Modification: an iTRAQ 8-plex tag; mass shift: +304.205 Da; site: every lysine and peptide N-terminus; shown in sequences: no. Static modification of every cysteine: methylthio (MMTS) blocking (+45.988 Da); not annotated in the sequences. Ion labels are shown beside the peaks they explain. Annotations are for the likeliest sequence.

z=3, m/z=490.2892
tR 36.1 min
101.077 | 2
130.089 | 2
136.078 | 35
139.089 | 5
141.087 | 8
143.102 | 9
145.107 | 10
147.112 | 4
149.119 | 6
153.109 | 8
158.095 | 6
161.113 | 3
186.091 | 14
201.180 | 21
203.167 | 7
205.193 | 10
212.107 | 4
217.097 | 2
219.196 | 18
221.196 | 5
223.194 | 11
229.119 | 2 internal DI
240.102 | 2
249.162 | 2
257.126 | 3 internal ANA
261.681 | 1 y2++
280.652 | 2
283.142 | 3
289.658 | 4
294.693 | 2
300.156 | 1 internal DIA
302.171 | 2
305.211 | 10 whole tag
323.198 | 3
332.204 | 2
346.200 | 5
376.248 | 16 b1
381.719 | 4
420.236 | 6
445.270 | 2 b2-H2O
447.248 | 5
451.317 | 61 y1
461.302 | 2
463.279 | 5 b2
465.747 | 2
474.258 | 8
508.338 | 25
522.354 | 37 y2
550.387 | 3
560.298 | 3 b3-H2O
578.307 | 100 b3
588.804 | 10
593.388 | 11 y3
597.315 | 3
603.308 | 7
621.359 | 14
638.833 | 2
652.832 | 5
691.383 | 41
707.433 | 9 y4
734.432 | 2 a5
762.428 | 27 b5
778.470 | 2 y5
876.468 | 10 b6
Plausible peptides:
  ASDIANAAK (prob. 0.95)
Theoretical neutral mass: 1467.8507 Da; Explained intensity: 46%; Observed mass: 1467.846 Da; Residues the ladder does not order: none

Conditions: Organisms in this study: Lupinus albus and Lupinus mutabilis. Conditions of this sample: material: embryonic axes; time: 96 h in vitro culture; medium: Heller medium. Cleaved with trypsin. The instrument used was Q Exactive.